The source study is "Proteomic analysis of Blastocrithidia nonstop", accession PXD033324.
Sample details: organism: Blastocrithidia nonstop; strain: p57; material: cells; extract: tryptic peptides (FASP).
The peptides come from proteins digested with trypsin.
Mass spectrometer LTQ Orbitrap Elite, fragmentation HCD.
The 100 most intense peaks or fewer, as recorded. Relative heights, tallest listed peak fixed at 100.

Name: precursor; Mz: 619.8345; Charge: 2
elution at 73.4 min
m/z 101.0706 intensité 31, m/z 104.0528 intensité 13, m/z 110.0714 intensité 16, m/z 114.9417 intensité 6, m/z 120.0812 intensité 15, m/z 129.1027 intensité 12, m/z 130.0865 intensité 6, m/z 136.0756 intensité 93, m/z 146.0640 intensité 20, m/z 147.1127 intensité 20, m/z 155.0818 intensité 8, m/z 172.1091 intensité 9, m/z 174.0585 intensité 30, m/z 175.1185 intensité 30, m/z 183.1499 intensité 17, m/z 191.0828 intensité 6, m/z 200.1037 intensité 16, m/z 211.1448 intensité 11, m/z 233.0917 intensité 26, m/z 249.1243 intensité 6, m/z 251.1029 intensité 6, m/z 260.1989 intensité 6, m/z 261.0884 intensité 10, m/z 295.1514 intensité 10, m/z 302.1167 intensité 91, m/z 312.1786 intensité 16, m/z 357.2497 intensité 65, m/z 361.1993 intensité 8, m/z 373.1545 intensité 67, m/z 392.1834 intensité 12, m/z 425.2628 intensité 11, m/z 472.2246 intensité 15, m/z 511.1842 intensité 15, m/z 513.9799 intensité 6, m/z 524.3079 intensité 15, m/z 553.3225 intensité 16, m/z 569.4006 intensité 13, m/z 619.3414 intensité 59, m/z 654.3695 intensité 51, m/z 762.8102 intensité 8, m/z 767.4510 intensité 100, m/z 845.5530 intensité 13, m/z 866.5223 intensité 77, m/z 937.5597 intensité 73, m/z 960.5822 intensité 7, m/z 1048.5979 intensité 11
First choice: [Acetyl]-MQAVLTQIHR 99%
Formula: C53H91N17O15S; Precursor error: -4.6 ppm; Explained intensity: 61%; Bond coverage: 9 of 9; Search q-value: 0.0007; Neutral mass: 1237.654 Da
Fragment ions:
101.0706,imm Q
104.0528,imm M
110.0714,imm H
146.0640,a(1)
172.1091,int(QA-28)
174.0585,b(1)
175.1185,y(1)
200.1037,int(QA)
295.1514,y(2)-17
302.1167,b(2)
312.1786,y(2)
373.1545,b(3)
425.2628,y(3)
472.2246,b(4)
524.3079,y(9)-18^2
553.3225,y(4)
654.3695,y(5)
767.4510,y(6)
866.5223,y(7)
937.5597,y(8)
1048.5979,y(9)-17